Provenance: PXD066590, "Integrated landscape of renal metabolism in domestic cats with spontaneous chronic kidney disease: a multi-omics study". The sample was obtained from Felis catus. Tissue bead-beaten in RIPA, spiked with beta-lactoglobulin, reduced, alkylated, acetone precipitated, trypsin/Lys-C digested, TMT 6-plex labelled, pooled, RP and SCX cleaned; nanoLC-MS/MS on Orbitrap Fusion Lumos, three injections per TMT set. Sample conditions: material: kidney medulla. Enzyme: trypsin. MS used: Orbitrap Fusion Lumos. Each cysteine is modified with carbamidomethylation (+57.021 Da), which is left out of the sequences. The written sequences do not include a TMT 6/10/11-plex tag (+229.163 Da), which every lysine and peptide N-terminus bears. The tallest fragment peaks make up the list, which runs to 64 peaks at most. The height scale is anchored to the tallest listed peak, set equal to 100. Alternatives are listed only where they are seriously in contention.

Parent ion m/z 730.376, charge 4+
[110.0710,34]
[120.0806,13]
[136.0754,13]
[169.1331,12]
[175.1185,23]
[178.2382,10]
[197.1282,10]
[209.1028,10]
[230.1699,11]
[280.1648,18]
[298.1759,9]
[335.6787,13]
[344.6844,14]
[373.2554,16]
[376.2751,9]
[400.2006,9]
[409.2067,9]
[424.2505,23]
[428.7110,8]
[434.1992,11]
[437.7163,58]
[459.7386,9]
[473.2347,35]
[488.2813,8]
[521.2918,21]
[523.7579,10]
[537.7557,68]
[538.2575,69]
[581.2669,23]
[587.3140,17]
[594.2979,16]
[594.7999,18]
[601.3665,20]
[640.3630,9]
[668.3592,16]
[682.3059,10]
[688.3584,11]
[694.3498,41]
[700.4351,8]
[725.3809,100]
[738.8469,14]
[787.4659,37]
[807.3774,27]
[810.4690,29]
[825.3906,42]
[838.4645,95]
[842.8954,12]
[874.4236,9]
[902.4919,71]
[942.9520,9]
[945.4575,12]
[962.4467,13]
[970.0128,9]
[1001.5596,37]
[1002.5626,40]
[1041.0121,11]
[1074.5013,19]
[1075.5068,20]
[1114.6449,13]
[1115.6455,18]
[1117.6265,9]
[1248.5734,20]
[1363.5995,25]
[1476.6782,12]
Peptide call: YGAFGLPVTVAHLDGQTHMLFGSDR (0.99)
Modifications: only the fixed ones
Molecular formula: C129[13C]4H201N34[15N]O37S
Theoretical neutral mass: 2917.4748 Da
Bonds covered: 16 of 24
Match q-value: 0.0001
Source protein: DSBA-like thioredoxin domain-containing protein (GSTK1, A0ABI7Y9V5)
Taxon: Felis catus
Neutral mass: 2917.475 Da
Annotated peaks: 110.0710 -> imm. H; 120.0806 -> imm. F; 136.0754 -> imm. Y; 169.1331 -> int. PV-CO; 175.1185 -> y1; 197.1282 -> int. PV; 209.1028 -> int. AH; 230.1699 -> cleaved tag; 280.1648 -> int. PVT-H2O; 298.1759 -> int. PVT; 434.1992 -> y4; 521.2918 -> b3; 581.2669 -> y5; 640.3630 -> a4; 668.3592 -> b4; 682.3059 -> y12(2+); 694.3498 -> y6; 725.3809 -> b5; 738.8469 -> y13(2+); 807.3774 -> y14(2+); 810.4690 -> a6; 825.3906 -> y7; 838.4645 -> b6; 842.8954 -> y15(2+); 942.9520 -> y17(2+); 962.4467 -> y8; 970.0128 -> b17-H2O(2+); 1041.0121 -> y19(2+); 1117.6265 -> b9-H2O; 1248.5734 -> y11; 1363.5995 -> y12; 1476.6782 -> y13
Probably mixed in: GHYTEGAELVDSVLDVVR (3+), giving 373.2554 -> y3; 424.2505 -> b2; 488.2813 -> y4; 587.3140 -> b3; 601.3665 -> y5; 688.3584 -> b4; 700.4351 -> y6; 787.4659 -> y7; 874.4236 -> b6; 902.4919 -> y8; 945.4575 -> b7; 1001.5596 -> y9; 1074.5013 -> b8; 1114.6449 -> y10